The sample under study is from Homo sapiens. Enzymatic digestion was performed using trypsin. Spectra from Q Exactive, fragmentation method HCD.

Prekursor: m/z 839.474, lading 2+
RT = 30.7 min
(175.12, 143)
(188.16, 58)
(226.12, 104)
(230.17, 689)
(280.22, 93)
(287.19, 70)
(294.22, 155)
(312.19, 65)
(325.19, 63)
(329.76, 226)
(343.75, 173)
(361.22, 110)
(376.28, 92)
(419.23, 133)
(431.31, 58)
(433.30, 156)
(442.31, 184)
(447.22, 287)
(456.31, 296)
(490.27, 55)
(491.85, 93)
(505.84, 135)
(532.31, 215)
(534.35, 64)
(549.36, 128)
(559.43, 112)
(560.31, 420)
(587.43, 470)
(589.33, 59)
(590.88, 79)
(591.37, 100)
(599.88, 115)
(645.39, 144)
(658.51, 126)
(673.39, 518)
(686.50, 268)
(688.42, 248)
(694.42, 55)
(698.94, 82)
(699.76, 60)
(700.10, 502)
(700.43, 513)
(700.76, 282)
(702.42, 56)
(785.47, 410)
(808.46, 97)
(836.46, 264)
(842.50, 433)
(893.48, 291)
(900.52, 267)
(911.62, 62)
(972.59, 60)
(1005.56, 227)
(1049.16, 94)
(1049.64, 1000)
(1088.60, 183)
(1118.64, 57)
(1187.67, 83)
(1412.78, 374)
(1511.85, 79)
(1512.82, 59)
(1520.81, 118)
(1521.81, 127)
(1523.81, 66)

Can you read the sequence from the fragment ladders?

Taking the precursor at m/z 839.474 with its charge of 2+, we get a neutral mass of 1676.933 Da.

y ladder as read from the C-terminus, with water plus a proton (19.018) as the base:
y1 376.28: +357.26 = K(+229.16)
y2 433.30: +57.02 = G
y3 534.35: +101.05 = T
y4 591.37: +57.02 = G
y5 688.42: +97.05 = P
y6 785.47: +97.05 = P
y7 842.50: +57.03 = G
y8 1005.56: +163.06 = Y
y9 1118.64: +113.08 = L/I
Whole peptide (MH+) minus the last y ion: 559.30 = a gap that this step does not resolve

In the b series, reading runs from the N-terminus and begins at a proton (1.007):
b1 287.19: +286.18 = G with the terminal +229.16
b2 447.22: +160.03 = C(+57.02)
b3 560.31: +113.09 = L/I
b4 673.39: +113.08 = L/I
b5 836.46: +163.07 = Y
b6 893.48: +57.02 = G

We match the spectrum to (tmt)-GC(cam)LLYGPPGTGK(tmt), calculated mass 1676.933 Da. These steps cannot tell L from I.

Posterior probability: 99%
Peak assignments: 230.17 -> cleaved tag; 287.19 -> b1; 376.28 -> y1; 419.23 -> a2; 433.30 -> y2; 447.22 -> b2; 532.31 -> a3; 534.35 -> y3; 560.31 -> b3; 591.37 -> y4; 645.39 -> a4; 673.39 -> b4; 688.42 -> y5; 785.47 -> y6; 808.46 -> a5; 836.46 -> b5; 842.50 -> y7; 893.48 -> b6; 1005.56 -> y8; 1118.64 -> y9